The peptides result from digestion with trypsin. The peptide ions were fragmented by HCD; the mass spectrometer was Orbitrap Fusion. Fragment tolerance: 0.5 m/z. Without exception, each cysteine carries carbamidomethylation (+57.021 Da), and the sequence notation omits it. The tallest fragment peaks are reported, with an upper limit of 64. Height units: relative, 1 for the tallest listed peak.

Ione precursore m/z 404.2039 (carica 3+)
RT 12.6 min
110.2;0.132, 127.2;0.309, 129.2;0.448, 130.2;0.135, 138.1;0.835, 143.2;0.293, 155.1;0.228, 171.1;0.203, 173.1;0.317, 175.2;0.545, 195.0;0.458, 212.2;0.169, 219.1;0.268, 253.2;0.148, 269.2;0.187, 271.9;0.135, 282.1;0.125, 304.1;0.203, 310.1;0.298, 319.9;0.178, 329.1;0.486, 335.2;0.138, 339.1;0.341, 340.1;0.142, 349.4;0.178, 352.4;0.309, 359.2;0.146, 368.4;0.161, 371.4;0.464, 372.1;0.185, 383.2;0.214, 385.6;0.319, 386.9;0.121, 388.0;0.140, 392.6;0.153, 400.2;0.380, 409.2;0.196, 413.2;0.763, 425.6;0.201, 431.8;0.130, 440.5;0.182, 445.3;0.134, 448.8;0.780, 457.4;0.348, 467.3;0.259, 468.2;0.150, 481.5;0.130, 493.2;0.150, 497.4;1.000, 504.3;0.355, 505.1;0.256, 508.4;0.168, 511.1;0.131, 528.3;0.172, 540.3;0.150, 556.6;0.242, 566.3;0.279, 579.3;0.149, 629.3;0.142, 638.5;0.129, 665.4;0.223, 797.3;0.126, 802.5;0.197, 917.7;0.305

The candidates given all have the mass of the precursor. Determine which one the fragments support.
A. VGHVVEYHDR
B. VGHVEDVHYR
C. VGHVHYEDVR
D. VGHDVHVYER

Candidate D.

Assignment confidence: high, 99%
Identified fragments: 175.2: y1, 304.1: y2, 467.3: y3, 566.3: y4, 802.5: y6, 917.7: y7, 556.6: y9^2, 371.4: y9^3, 409.2: b4, 508.4: b5, 129.2: a2, 352.4: y5^2 or y8^3, 110.2: H immonium